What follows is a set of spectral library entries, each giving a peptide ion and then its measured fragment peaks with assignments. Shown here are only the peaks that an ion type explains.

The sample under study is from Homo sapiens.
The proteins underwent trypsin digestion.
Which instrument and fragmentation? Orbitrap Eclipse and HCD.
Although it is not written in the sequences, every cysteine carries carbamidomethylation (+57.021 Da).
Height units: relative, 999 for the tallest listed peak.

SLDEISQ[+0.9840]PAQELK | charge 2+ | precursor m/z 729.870
```
  129.102:393 <y(1)-H2O>
  130.086:199 <y(1)-NH3>
  147.112:350 <y(1)>
  173.128:953 <a(2)>
  200.103:159 <internal AQ>
  201.123:424 <b(2)>
  217.081:138 <internal SQ[+0.9840]>
  229.118:195 <internal LD>
  245.077:395 <internal DE>
  260.196:231 <y(2)>
  297.156:309 <internal PAQ>
  316.150:410 <b(3)>
  358.160:182 <internal LDE>
  389.241:132 <y(3)>
  426.197:309 <internal Q[+0.9840]PAQ>
  445.194:301 <b(4)>
  530.284:181 <a(5)>
  558.279:260 <b(5)>
  563.287:184 <y(10)-H2O²⁺>
  685.389:985 <y(6)>
  774.347:143 <b(7)>
  814.430:152 <y(7)>
  901.463:999 <y(8)>
  1014.546:320 <y(9)>
  1143.607:159 <y(10)>
  1258.618:179 <y(11)>
```
Confidence: 99%